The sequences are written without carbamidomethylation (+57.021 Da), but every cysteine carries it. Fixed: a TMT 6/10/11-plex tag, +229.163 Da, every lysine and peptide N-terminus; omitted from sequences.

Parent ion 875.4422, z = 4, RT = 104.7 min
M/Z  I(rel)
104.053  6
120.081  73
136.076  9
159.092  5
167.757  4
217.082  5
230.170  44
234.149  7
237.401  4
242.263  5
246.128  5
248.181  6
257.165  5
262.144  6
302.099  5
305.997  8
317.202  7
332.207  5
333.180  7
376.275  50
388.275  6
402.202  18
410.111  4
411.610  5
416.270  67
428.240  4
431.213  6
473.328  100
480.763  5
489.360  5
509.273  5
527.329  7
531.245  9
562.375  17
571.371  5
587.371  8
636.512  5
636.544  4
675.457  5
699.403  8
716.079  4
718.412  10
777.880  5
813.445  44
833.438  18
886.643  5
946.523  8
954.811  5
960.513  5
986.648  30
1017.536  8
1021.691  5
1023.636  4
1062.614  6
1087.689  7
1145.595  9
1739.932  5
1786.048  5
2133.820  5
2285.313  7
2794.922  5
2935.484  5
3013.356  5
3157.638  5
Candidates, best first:
  SVPWNFGQFEDGILDTCLMLLDMNPK (0.99)
Modified residues: only the fixed ones; Formula: C152[13C]8H246N34[15N]2O45S3; Monoisotopic mass: 3497.7439 Da; Explained intensity: 63%; Protein match: Protein-glutamine gamma-glutamyltransferase 2 (Tgm2, P21981); Residues: 177-202; Species: Mus musculus; Measured neutral mass: 3497.740 Da; Residues whose order the peaks leave open: P3-W4, F9-L20
Peak labels:
y2 473.328
Imm-F 120.081
b2 416.270
y1 376.275
b5 813.445
intact tag 230.170
y5 833.438
y4 718.412
b8 1145.595
y3 587.371
b7 1017.536
b4 699.403
y6 946.523
b1 317.202
a2 388.275
Imm-M 104.053
b6 960.513
int DT 217.082
int EDG 302.099
Imm-W 159.092

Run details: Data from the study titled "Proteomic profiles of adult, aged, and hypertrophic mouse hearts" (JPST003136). The sample comes from Mus musculus. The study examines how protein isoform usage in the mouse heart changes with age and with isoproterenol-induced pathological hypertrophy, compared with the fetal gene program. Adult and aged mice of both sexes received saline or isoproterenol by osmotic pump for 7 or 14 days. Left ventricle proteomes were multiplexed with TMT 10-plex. Recorded for this sample: strain: C57BL/6J; material: heart left ventricle. Peptides were produced with trypsin as the protease. Instrument: Q Exactive, HCD.